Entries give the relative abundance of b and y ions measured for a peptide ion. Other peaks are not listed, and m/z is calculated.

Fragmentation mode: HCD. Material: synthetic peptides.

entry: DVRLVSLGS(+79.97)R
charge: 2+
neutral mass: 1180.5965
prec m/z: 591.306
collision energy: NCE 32
#Product m/z	norm. int.	Annotation
783.472	1000	b7
371.204	850	b3
175.119	770	y1
583.356	760	b5
670.388	510	b6
215.103	460	b2
484.288	240	b4
840.494	200	b8
599.255	150	y5
406.207	80	y7++
512.223	70	y4

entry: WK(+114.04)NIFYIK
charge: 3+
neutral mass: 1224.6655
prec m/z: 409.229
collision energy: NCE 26
#Product m/z	norm. int.	Annotation
570.329	1000	y4
423.260	950	y3
147.113	470	y1
260.197	410	y2
543.267	350	b3
656.351	270	b4
797.456	220	y6
429.224	120	b2
285.668	100	y4++
683.413	90	y5
803.420	30	b5

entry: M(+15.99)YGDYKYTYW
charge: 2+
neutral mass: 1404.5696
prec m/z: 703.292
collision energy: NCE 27
#Product m/z	norm. int.	Annotation
205.097	1000	y1
1095.478	653	y8
368.160	582	y2
1038.424	541	b8
311.106	459	b2
1201.487	459	b9
483.154	204	b4
937.376	204	b7
923.430	194	y6
760.366	153	y5
1258.542	153	y9
646.218	143	b5
774.313	112	b6
519.716	92	b8++
469.208	51	y3
632.271	51	y4
601.247	41	b9++

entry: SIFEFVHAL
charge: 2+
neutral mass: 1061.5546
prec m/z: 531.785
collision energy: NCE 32
#Product m/z	norm. int.	Annotation
340.198	1000	y3
862.446	730	y7
201.123	490	b2
586.335	390	y5
715.377	300	y6
439.266	200	y4
132.102	150	y1
348.192	70	b3
431.727	70	y7++
203.139	40	y2
477.234	20	b4
624.303	10	b5

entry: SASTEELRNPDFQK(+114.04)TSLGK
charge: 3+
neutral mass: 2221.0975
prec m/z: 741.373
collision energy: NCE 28
#Product m/z	norm. int.	Annotation
1032.521	1000	y17++
938.482	530	y15++
989.005	490	y16++
159.076	450	b2
873.960	370	y14++
809.439	260	y13++
747.436	190	y6
505.298	180	y5
617.825	170	y10++
752.897	170	y12++
1022.563	170	y8
204.134	160	y2
875.495	140	y7
988.469	130	b9
246.108	110	b3
511.785	100	y8++
404.250	90	y4
1200.549	90	b11
147.113	50	y1
317.218	50	y3
1234.643	50	y10
1347.618	40	b12
1068.040	30	y18++
1137.590	30	y9
605.241	20	b6
1475.676	20	b13
438.251	10	y7++

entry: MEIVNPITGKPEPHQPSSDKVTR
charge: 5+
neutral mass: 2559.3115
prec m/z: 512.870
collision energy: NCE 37
#Product m/z	norm. int.	Annotation
889.474	1000	y8
261.090	460	b2
626.326	390	y11++
739.373	260	y13++
503.330	250	y4
175.119	160	y1
374.174	160	b3
445.241	160	y8++
1017.532	150	y9
587.286	140	b5
375.235	130	y3
882.455	120	y16++
792.421	100	y7
577.799	90	y10++
705.389	90	y6
276.167	80	y2
1251.644	80	y11
417.886	60	y11+++
396.714	50	y7++
473.243	50	b4
493.251	50	y13+++
831.932	50	y15++
588.639	40	y16+++
684.339	40	b6
1154.591	40	y10
658.685	30	y18+++
987.524	30	y18++
1477.739	30	y13
385.535	20	y10+++
690.847	20	y12++
803.421	20	y14++
938.997	20	y17++

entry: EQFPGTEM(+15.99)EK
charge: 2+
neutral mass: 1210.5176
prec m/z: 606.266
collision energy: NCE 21
#Product m/z	norm. int.	Annotation
807.355	1000	y7
404.181	530	y7++
954.424	290	y8
258.108	270	b2
477.715	260	y8++
405.177	170	b3
710.303	100	y6
552.233	50	y4
789.341	40	b7
653.281	30	y5
423.191	20	y3
502.230	10	b4

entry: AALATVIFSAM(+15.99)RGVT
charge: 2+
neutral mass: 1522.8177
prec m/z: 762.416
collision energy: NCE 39
#Product m/z	norm. int.	Annotation
256.166	1000	b3
737.361	309	y7
884.429	299	y8
143.081	278	b2
997.514	258	y9
327.203	206	b4
432.257	134	y4
428.250	113	b5
1096.582	103	y10
650.329	82	y6
527.319	72	b6
1197.630	72	y11
579.292	52	y5
787.471	41	b8
120.066	31	y1
1268.667	21	y12
219.134	10	y2

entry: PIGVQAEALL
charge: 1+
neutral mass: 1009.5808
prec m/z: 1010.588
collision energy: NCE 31
#Product m/z	norm. int.	Annotation
766.409	1000	b8
367.234	820	b4
495.293	790	b5
268.166	710	b3
695.372	700	b7
566.330	690	b6
879.493	370	b9
211.144	240	b2
245.186	70	y2
644.361	60	y6

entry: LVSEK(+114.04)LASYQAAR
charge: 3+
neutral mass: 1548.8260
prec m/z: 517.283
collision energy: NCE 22
#Product m/z	norm. int.	Annotation
669.344	1000	y11++
213.160	220	b2
695.347	180	y6
445.252	110	y4
561.307	110	y9++
766.384	110	y7
718.878	100	y12++
608.315	90	y5
317.193	70	y3
879.468	50	y8
304.661	30	y5++
428.250	30	b7++
625.828	30	y10++
784.456	30	b6
855.493	30	b7
246.156	20	y2
348.177	20	y6++
383.696	20	y7++
617.327	20	b10++
671.372	20	b5
942.525	20	b8
175.119	10	y1
300.192	10	b3
440.238	10	y8++
471.766	10	b8++

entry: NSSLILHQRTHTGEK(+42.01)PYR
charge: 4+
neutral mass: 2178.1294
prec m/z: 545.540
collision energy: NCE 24
#Product m/z	norm. int.	Annotation
660.025	1000	y16+++
689.036	480	y17+++
631.015	340	y15+++
593.320	240	y14+++
202.082	210	b2
555.625	130	y13+++
435.235	90	y3
517.931	60	y12+++
776.392	60	y12++
446.730	40	y7++
515.282	30	b5
644.349	30	b11++
707.863	30	y11++
289.114	20	b3
791.405	20	y6
832.934	20	y13++
218.121	10	y3++
605.341	10	y4
734.383	10	y5
787.905	10	b14++
889.476	10	y14++
892.452	10	y7

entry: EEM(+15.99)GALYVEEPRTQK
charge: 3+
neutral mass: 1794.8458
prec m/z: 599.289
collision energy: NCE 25
#Product m/z	norm. int.	Annotation
695.870	1000	y12++
631.841	930	y10++
575.299	740	y9++
493.767	350	y8++
769.388	260	y13++
667.359	200	y11++
629.373	150	y5
887.458	120	y7
444.233	110	y7++
259.092	70	b2
758.416	70	y6
986.527	70	y8
315.190	60	y5++
379.711	50	y6++
406.128	30	b3
147.113	20	y1
647.271	20	b6
1149.590	20	y9
376.219	10	y3
534.186	10	b5
810.334	10	b7

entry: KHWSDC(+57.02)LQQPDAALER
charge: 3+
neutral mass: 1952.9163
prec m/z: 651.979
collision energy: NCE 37
#Product m/z	norm. int.	Annotation
771.400	1000	y7
559.320	610	y5
674.347	230	y6
175.119	200	y1
899.458	160	y8
814.330	140	b6
927.414	140	b7
488.283	120	y4
266.161	100	b2
386.203	100	y7++
452.240	90	b3
1055.473	90	b8
407.669	80	b6++
417.246	80	y3
654.299	70	b5
528.240	60	b8++
304.162	50	y2
464.211	50	b7++
1027.517	50	y9
539.273	30	b4
1183.531	20	b9